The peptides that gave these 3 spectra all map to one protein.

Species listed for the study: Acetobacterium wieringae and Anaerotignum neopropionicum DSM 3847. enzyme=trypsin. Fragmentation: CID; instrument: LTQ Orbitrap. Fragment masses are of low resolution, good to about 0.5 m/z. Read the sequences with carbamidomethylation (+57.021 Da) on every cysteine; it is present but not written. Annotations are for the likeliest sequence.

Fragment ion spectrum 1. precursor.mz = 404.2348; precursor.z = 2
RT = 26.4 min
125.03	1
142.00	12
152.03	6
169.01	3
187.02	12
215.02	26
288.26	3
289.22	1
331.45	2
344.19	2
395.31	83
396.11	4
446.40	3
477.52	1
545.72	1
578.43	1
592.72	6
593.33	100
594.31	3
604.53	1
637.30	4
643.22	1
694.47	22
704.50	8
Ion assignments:
| m/z | ion |
|---|---|
| 187.02 | a2 |
| 215.02 | b2 or y4-H2O++ |
| 288.26 | y5-H2O++ |
| 395.31 | precursor-H2O++ |
| 446.40 | y4 |
| 593.33 | y5 |
| 594.31 | y5 13C |
| 694.47 | y6 |
Putative peptide: LTFDIAK (high)

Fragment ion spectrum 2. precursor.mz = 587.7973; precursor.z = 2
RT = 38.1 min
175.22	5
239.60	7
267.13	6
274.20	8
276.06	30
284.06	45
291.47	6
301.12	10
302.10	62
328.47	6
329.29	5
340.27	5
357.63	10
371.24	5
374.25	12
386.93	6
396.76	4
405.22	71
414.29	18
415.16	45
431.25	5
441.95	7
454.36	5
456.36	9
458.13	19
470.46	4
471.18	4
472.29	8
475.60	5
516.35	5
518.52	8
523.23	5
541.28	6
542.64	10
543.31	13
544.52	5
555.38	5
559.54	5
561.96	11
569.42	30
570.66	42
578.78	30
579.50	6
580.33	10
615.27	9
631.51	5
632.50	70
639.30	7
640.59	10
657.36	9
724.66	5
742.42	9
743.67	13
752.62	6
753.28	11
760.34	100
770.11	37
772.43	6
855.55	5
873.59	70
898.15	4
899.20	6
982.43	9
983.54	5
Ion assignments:
| m/z | ion |
|---|---|
| 175.22 | y1 |
| 274.20 | a2 |
| 276.06 | y2 |
| 284.06 | b2-H2O |
| 302.10 | b2 |
| 405.22 | y3 |
| 415.16 | b3 |
| 543.31 | b4 |
| 578.78 | precursor-H2O++ |
| 615.27 | y5-NH3 |
| 632.50 | y5 |
| 639.30 | b5-H2O |
| 657.36 | b5 |
| 742.42 | y6-H2O or a6 |
| 753.28 | b6-NH3 |
| 760.34 | y6 |
| 855.55 | y7-H2O |
| 873.59 | y7 |
| 982.43 | b8-H2O |
Putative peptide: DWLQNLETR (very high)

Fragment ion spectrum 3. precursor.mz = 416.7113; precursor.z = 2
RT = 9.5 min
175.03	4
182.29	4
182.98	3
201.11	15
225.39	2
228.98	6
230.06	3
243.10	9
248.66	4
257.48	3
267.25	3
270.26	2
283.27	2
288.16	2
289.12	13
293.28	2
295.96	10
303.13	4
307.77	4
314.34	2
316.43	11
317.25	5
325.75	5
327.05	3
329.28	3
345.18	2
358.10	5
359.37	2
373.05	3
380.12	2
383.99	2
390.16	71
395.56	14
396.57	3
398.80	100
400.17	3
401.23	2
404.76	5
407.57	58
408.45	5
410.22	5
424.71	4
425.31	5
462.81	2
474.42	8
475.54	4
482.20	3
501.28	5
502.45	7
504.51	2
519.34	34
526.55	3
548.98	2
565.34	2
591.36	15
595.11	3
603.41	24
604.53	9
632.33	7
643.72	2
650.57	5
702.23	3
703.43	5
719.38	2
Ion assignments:
| m/z | ion |
|---|---|
| 175.03 | y1 |
| 201.11 | b2 |
| 289.12 | y2 |
| 390.16 | y3 |
| 407.57 | precursor-H2O++ |
| 425.31 | b4-H2O |
| 501.28 | y4-H2O |
| 519.34 | y4 |
| 632.33 | y5 |
| 703.43 | y6 |
Putative peptide: EALETNR (very high)

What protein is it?
Gamma-glutamyl phosphate reductase (proA, A0ABY6HGQ0, Acetobacterium wieringae).

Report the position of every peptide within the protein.
LTFDIAK (67-73), EALETNR (148-154), DWLQNLETR (172-180).

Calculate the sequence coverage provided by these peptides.
In residues: 23 of 431, or 5%.